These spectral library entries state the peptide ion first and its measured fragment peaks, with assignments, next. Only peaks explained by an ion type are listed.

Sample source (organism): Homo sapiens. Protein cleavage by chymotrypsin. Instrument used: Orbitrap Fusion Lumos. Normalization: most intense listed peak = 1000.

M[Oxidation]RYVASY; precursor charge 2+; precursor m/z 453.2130
136.0754;663 [imm Y] / 182.0811;1000 [y1] / 269.1118;408 [y2] / 566.2738;263 [b4] / 573.3118;271 [b5-64]
637.3099;377 [b5] / 724.3377;245 [b6]
Confidence in the match: 98%